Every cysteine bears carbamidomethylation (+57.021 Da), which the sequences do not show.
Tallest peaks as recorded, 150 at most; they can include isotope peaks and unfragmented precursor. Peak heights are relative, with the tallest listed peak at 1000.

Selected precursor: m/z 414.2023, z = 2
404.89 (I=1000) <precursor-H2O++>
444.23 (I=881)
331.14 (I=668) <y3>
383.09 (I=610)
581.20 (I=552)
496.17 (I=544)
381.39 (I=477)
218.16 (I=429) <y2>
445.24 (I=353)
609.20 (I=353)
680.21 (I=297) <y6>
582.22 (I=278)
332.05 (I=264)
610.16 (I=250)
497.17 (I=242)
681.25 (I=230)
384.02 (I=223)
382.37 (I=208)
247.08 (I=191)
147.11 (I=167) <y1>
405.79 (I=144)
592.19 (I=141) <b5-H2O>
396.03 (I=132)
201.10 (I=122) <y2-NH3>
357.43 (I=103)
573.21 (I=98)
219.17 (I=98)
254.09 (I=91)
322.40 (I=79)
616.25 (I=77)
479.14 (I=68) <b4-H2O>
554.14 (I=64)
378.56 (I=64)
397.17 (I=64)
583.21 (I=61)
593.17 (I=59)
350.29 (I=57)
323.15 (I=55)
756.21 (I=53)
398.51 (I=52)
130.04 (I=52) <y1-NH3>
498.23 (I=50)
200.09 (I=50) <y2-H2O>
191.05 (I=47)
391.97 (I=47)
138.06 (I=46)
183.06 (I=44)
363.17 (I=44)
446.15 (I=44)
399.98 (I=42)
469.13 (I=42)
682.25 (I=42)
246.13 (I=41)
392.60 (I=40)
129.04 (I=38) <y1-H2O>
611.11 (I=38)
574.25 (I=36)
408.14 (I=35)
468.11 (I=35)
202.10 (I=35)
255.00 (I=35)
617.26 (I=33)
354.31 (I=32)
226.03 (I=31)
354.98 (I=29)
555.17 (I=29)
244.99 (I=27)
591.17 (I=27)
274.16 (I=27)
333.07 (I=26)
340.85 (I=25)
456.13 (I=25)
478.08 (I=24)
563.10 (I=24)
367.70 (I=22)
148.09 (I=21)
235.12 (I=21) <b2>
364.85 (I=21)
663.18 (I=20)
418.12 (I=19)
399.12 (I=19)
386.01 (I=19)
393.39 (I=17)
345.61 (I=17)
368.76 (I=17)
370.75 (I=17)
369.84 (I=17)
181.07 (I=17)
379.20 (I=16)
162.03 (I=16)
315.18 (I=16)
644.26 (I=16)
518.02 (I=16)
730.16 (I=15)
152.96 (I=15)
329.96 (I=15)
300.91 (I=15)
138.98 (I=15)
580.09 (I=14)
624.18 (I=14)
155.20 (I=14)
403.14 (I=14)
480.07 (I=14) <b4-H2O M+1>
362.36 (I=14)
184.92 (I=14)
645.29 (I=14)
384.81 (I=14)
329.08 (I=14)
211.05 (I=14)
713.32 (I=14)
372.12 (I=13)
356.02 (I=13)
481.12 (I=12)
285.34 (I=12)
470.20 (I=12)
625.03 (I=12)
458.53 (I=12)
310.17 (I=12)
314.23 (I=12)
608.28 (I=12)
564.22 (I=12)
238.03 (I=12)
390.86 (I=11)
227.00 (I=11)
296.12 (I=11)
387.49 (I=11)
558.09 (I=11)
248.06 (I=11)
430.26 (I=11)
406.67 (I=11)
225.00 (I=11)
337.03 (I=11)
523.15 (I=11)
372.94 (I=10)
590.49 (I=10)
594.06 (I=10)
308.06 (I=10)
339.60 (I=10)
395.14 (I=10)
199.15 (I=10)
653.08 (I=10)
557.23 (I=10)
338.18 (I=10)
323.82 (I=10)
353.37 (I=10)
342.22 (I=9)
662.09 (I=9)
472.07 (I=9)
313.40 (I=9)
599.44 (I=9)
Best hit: M(+15.99)SFDIAK
Chance of being right: 99%
Formula: C36H58N8O12S
Theoretical neutral mass: 826.3895 Da
Precursor error: +0.7 ppm
Explained intensity: 25%
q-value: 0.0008
Order taken from the database: F3-D4

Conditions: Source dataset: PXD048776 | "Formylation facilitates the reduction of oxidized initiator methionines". The sample was sourced from Escherichia coli. Sample details: method: C18 nanoLC, Orbitrap Fusion Lumos, positive mode, DDA CID. The digest was prepared with trypsin. Tandem mass spectra were obtained by CID. Low-resolution MS/MS; allow 0.5 m/z on fragment masses.